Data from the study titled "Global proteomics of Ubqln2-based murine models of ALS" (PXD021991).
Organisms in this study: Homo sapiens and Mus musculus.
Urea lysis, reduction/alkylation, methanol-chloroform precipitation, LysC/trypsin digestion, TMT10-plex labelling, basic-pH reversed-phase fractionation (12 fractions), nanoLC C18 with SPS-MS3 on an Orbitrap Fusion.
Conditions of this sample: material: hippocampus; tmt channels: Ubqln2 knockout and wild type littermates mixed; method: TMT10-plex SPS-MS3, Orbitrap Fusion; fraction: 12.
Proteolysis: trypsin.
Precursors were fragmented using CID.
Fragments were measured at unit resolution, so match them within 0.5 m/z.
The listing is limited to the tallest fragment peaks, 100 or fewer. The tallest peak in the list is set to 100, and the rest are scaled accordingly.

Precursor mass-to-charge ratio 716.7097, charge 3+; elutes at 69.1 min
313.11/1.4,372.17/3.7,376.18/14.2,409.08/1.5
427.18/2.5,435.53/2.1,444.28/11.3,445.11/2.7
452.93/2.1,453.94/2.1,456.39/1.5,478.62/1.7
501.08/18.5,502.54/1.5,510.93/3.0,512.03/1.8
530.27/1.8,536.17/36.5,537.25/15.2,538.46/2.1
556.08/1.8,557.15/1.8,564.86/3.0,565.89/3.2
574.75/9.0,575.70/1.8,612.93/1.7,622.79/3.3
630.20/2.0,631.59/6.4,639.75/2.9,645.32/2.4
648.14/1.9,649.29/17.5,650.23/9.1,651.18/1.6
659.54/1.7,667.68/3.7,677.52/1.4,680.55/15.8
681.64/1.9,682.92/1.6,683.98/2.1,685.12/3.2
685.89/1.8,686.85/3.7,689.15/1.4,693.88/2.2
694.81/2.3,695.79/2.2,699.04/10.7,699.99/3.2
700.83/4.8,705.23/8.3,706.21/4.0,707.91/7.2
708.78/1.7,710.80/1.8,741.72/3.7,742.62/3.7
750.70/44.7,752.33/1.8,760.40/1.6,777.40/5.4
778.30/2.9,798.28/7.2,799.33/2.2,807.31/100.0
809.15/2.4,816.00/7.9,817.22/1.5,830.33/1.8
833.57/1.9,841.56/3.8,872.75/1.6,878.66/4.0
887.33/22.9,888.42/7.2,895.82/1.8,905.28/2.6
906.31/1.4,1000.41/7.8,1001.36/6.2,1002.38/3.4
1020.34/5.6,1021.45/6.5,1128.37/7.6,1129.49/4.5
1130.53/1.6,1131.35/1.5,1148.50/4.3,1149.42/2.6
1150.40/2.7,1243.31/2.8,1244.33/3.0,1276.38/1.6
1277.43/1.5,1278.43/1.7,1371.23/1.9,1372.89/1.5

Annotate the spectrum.
y1 (376.18) | y2 (536.17) | y3 (649.29) | y4 (777.40) | y6 (1020.34) | y7 (1148.50) | y7 2+ (574.75) | b2 (372.17) | b5 (645.32) | b8 (887.33) | b8 2+ (444.28) | b9 (1000.41) | b9 2+ (501.08) | b10 2+ (564.86) | b13 2+ (750.70) | b14 2+ (807.31) | y2 M+1 (537.25) | y3 M+1 (650.23) | y4 M+1 (778.30) | b9 M+1 (1001.36) | y7 M+1 (1149.42)

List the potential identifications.
(+229.16)-AAGTDGNALQDQQLC(+57.02)K(+229.16) (high, 99%)

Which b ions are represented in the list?
b2, b5, b8, b9, b10, b13 and b14.

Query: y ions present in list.
y1, y2, y3, y4, y6 and y7.

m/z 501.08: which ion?
Assignment for m/z 501.08: b9 2+, i.e. the first 9 residues (AAGTDGNAL), charge 2+.

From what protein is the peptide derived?
Arf-GAP with Rho-GAP domain, ANK repeat and PH domain-containing protein 2 (Arap2, Q8BZ05, Mus musculus), residues 1108 to 1123.